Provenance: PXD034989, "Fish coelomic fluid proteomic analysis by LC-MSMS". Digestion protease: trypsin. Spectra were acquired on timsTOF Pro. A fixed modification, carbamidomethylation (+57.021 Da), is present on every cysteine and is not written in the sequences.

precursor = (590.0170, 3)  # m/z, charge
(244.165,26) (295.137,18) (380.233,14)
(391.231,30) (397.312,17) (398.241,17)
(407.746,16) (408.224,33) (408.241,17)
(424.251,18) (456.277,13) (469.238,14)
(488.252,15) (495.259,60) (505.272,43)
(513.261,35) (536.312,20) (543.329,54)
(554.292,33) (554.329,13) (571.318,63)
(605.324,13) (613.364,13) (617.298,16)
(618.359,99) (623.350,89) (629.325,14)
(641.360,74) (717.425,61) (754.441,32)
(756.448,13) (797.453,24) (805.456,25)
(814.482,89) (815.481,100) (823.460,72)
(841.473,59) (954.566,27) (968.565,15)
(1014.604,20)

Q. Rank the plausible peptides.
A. {"TVKPGASLSLPVLNFPK": "99%"}

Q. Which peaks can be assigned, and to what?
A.
ion	m/z
y2	244.165
y3	391.231
y7++	407.746
internal-PVLN	424.251
y4-NH3	488.252
y4	505.272
internal-PGASLS	513.261
b6-H2O	536.312
b6	554.329
internal-PVLNF	571.318
a7	613.364
y5	618.359
b7-H2O	623.350
b7	641.360
y6	717.425
b8	754.441
y7-NH3	797.453
y7	814.482
b9-H2O	823.460
b9	841.473
b10	954.566
y9	1014.604

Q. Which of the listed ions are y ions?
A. y2, y3, y4, y5, y6, y7 and y9.

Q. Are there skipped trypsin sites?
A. None present.